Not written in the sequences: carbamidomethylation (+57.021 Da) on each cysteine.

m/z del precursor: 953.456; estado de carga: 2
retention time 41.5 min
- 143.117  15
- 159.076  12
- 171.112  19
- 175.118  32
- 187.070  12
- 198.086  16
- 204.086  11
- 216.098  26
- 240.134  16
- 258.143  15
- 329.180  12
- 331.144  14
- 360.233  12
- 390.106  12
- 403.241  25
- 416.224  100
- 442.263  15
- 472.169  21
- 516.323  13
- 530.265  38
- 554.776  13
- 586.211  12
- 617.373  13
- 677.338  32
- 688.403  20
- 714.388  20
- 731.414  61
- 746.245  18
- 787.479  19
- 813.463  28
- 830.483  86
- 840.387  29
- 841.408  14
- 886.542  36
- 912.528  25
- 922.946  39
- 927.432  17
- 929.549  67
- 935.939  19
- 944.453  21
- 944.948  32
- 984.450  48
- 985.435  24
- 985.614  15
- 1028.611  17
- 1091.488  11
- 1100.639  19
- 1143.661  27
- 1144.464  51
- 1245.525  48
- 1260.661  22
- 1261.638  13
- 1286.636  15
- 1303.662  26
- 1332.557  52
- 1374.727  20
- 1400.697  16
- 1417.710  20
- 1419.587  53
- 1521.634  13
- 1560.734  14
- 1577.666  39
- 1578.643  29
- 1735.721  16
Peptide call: QSSGENCDVVVNTLGK(carb)R [0.85]
Mods: carbamylation on K16
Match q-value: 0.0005
Measured neutral mass: 1904.897 Da
Peak labels:
* 830.483 = y7
* 929.549 = y8
* 731.414 = y6
* 175.118 = y1
* 944.948 = prec-NH3++
* 813.463 = y7-NH3
* 1143.661 = y10
* 216.098 = b2
* 1303.662 = y11
* 403.241 = y3
* 912.528 = y8-NH3
* 944.453 = prec-H2O++
* 472.169 = b5-NH3
* 1417.710 = y12
* 714.388 = y6-NH3
* 746.245 = b7-NH3
* 1028.611 = y9
* 1400.697 = y12-NH3
* 198.086 = b2-H2O
* 1286.636 = y11-NH3
* 516.323 = y4
* 617.373 = y5
* 390.106 = int(NCD)
* 329.180 = int(NTL)
* 586.211 = b6-NH3

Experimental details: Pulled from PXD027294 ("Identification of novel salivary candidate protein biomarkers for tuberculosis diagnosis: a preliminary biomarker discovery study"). The sample material stems from Homo sapiens. The sample: material: saliva. The peptides come from proteins digested with trypsin. Fragmentation was carried out by HCD, with Q Exactive as the instrument.